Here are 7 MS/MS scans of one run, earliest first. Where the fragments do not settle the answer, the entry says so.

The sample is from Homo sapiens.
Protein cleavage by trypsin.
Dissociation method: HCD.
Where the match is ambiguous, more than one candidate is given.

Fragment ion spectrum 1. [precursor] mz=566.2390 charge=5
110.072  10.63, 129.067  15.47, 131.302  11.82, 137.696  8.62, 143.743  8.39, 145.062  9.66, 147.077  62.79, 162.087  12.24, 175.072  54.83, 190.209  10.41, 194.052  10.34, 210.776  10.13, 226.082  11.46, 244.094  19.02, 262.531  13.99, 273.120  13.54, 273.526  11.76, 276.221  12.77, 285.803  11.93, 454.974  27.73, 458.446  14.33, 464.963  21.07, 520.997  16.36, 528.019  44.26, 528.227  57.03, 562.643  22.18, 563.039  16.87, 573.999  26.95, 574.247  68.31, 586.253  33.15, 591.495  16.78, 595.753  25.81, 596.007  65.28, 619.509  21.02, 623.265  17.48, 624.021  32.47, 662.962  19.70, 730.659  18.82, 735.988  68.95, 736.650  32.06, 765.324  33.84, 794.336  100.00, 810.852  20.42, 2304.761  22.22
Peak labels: 586.253 y17^3, 735.988 y21^3, 175.072 b2, 244.094 b3-18, 147.077 a2, 562.643 precursor-17^5, 273.120 int SGQ, 110.072 H immonium
Suggested sequence: SSSGQSSGYTQHGSGSGHSSSYEQHGSR selected as M+1
Estimated probability: 55%
Other contenders: another sequence or form, 45%

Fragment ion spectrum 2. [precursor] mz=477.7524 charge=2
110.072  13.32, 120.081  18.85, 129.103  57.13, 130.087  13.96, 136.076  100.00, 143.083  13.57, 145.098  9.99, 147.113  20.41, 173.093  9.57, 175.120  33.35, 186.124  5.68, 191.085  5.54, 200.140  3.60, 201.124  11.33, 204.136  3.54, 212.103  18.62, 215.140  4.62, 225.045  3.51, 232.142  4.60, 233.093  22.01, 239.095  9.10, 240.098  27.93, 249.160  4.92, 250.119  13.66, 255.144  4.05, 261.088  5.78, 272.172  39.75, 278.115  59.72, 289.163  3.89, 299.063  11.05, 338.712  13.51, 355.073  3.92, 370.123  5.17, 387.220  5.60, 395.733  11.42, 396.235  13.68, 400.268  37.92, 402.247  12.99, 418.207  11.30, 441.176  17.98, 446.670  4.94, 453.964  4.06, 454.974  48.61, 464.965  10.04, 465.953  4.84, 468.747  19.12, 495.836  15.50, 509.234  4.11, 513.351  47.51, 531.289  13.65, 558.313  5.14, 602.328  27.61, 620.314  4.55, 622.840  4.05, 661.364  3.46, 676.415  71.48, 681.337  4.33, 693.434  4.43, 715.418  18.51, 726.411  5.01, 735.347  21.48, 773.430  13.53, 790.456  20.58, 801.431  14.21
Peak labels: 175.120 y1, 272.172 y2, 400.268 y3, 513.351 y4, 676.415 y5, 338.712 y5^2, 790.456 y6, 395.733 y6^2, 278.115 b2, 441.176 b3, 255.144 y2-17, 773.430 y6-17, 387.220 y6-17^2, 261.088 b2-17, 250.119 a2, 468.747 precursor-17^2, 136.076 Y immonium, 396.235 y6^2 isotope
Suggested sequence: YNYLKPR selected as M+1
Estimated probability: 90%
Other contenders: none close
Chemical formula: C45H68N12O11 | Explained intensity: 49%

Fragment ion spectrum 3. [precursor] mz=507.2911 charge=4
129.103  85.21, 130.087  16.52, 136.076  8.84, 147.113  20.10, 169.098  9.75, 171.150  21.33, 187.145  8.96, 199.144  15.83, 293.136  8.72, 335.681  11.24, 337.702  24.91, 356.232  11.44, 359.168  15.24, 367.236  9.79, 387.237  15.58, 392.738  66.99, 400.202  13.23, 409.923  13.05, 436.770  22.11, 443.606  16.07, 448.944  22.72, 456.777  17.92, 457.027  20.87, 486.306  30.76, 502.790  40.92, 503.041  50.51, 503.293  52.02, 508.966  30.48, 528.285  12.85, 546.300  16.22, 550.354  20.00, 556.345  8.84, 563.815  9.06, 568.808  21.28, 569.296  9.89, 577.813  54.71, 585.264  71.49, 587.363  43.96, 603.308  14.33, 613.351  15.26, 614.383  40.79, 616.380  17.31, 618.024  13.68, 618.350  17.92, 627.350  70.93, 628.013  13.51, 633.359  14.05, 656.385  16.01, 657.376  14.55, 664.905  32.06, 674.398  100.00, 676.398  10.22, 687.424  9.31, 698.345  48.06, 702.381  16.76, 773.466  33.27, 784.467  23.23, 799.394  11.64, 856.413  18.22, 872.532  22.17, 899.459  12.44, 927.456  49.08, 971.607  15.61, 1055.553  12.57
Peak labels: 147.113 y1, 587.363 y6, 674.398 y7, 337.702 y7^2, 773.466 y8, 387.237 y8^2, 872.532 y9, 436.770 y9^2, 971.607 y10, 486.306 y10^2, 550.354 y11^2, 367.236 y11^3, 614.383 y13^2, 409.923 y13^3, 664.905 y14^2, 443.606 y14^3, 456.777 y18^4, 359.168 b3, 585.264 b5, 293.136 b5^2, 698.345 b6, 799.394 b7, 400.202 b7^2, 856.413 b8, 927.456 b9, 1055.553 b10, 528.285 b10^2, 577.813 b11^2, 627.350 b12^2, 129.103 y1-18, 130.087 y1-17, 656.385 y7-18, 657.376 y7-17, 568.808 b11-18^2, 569.296 b11-17^2, 899.459 a9, 502.790 precursor-18^4, 503.041 precursor-17^4, 171.150 int VV-28, 199.144 int VV, 356.232 int GAKV, 457.027 y18^4 isotope, 503.293 precursor-17^4 isotope
Suggested sequence: SDRPELTGAKVVVSGGRGLK
Estimated probability: 99%
Other contenders: none close
Chemical formula: C86H152N28O28 | Explained intensity: 78%

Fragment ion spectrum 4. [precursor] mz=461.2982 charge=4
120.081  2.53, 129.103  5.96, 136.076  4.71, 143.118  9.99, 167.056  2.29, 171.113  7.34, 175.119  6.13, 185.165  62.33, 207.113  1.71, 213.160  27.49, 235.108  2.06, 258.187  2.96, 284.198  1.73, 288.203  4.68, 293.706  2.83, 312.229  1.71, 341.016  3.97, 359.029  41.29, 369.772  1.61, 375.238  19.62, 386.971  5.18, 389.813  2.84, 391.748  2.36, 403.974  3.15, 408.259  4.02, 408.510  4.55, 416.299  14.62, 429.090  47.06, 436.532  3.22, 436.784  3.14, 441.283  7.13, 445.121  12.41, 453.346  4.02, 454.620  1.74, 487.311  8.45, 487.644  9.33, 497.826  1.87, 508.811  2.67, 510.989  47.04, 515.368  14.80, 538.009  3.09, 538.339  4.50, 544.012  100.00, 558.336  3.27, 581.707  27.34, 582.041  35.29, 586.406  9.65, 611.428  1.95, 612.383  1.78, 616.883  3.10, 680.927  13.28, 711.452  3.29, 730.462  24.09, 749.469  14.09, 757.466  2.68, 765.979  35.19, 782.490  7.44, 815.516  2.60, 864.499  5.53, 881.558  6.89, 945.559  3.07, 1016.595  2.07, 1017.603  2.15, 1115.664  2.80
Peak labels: 175.119 y1, 288.203 y2, 416.299 y3, 515.368 y4, 258.187 y4^2, 586.406 y5, 293.706 y5^2, 749.469 y6, 375.238 y6^2, 864.499 y7, 616.883 y10^2, 680.927 y11^2, 730.462 y12^2, 487.311 y12^3, 765.979 y13^2, 510.989 y13^3, 815.516 y14^2, 544.012 y14^3, 408.259 y14^4, 581.707 y15^3, 436.532 y15^4, 213.160 b2, 312.229 b3, 757.466 y13-17^2, 185.165 a2, 143.118 int VA-28, 171.113 int VA, 207.113 int YA-28, 235.108 int YA, 284.198 int LVA, 136.076 Y immonium, 408.510 y14^4 isotope, 436.784 y15^4 isotope, 487.644 y12^3 isotope, 582.041 y15^3 isotope
Suggested sequence: VLVAVKRVIDYAVKIR
Estimated probability: 99%
Other contenders: none close
Chemical formula: C86H152N24O20 | Explained intensity: 74%

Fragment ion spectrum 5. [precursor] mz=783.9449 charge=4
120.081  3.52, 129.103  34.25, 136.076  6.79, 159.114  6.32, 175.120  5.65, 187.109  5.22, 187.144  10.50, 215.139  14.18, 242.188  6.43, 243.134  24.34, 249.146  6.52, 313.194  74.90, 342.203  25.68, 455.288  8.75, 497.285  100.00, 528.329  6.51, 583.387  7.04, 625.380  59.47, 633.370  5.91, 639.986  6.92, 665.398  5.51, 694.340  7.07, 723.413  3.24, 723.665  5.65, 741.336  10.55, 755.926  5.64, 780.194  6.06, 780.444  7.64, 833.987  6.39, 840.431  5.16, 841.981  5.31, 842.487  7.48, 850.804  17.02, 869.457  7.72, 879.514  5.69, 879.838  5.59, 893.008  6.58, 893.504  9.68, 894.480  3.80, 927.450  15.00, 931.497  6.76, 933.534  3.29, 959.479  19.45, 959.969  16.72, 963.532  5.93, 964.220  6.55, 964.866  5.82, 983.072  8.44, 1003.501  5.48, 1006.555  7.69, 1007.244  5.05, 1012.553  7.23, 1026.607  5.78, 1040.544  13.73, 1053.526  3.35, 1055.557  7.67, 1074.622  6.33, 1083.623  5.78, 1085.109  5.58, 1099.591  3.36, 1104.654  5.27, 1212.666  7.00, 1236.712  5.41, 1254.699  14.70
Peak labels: 175.120 y1, 497.285 y4, 249.146 y4^2, 840.431 y7, 927.450 y8, 1040.544 y9, 850.804 y24^3, 242.188 b2, 583.387 b5, 625.380 b12^2, 665.398 b19^3, 879.514 b25^3, 342.203 int IEV, 455.288 int IEVI
Suggested sequence: KIEVIKPGDLGVDLTSKLSVISVEDPPQR
Estimated probability: 90%
Other contenders: none close
Chemical formula: C139H238N36O45 | Explained intensity: 38%

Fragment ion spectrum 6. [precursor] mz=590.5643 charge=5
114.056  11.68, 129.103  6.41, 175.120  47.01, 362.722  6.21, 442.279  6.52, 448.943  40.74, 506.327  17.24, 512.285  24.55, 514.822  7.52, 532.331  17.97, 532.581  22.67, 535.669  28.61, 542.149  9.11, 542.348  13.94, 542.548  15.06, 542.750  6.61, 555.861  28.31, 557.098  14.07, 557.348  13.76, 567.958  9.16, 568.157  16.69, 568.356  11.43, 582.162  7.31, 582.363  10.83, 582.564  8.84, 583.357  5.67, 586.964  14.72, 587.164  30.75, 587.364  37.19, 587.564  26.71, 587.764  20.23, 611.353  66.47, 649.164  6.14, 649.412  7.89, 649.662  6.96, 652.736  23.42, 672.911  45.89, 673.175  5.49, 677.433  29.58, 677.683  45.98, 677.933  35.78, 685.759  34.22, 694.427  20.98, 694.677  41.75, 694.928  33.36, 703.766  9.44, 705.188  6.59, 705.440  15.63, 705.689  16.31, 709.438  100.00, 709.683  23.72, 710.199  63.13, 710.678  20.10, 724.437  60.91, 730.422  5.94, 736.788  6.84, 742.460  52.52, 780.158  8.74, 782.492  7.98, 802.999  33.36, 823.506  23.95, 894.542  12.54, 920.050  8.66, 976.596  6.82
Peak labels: 175.120 y1, 442.279 y7^2, 506.327 y8^2, 555.861 y9^2, 672.911 y11^2, 448.943 y11^3, 730.422 y12^2, 652.736 y16^3, 685.759 y17^3, 709.438 y18^3, 742.460 y19^3, 780.158 y20^3, 542.149 y23^5, 567.958 y24^5, 114.056 b1, 512.285 b4, 611.353 b5, 724.437 b6, 362.722 b6^2, 823.506 b7, 894.542 b8, 802.999 b14^2, 535.669 b14^3, 920.050 b16^2, 583.357 a5, 586.964 precursor-18^5, 587.164 precursor-17^5, 542.348 y23^5 isotope, 542.548 y23^5 2nd isotope, 542.750 y23^5 3rd isotope, 568.157 y24^5 isotope, 568.356 y24^5 2nd isotope, 587.364 precursor-17^5 isotope, 587.564 precursor-17^5 2nd isotope, 587.764 precursor-17^5 3rd isotope
Suggested sequence: [Acetyl]-AELRVLVAVKRVIDYAVKIRVKPDR
Estimated probability: 99%
Other contenders: none close
Chemical formula: C134H234N40O34 | Explained intensity: 64%

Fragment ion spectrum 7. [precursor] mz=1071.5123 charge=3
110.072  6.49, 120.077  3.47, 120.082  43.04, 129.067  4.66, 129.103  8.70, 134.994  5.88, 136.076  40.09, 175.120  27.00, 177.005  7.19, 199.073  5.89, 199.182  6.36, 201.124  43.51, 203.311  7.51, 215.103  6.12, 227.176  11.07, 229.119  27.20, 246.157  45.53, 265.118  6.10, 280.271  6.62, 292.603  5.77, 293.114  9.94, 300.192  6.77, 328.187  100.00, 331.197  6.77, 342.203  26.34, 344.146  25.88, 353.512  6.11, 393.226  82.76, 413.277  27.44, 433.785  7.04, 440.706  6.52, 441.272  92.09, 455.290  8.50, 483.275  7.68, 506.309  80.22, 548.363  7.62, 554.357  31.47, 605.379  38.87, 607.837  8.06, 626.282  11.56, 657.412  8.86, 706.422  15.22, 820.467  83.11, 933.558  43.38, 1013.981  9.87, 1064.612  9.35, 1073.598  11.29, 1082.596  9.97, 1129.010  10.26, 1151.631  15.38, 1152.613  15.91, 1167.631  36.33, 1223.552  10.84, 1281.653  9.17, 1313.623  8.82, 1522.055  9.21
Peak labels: 175.120 y1, 246.157 y2, 393.226 y3, 506.309 y4, 605.379 y5, 706.422 y6, 820.467 y7, 933.558 y8, 1064.612 y9, 1151.631 y10, 1013.981 y16^2, 483.275 b4, 229.119 a2, 342.203 a3, 455.290 a4, 199.182 int II-28, 201.124 int IS, 227.176 int II, 265.118 int YE-28, 293.114 int YE, 120.082 F immonium, 136.076 Y immonium
Suggested sequence: [Acetyl]-VDIIISEWMGYC[Carbamidomethyl]LFYESMLNTVIFAR
Estimated probability: 90%
Other contenders: none close
Chemical formula: C149H222N32O41S3 | Explained intensity: 56%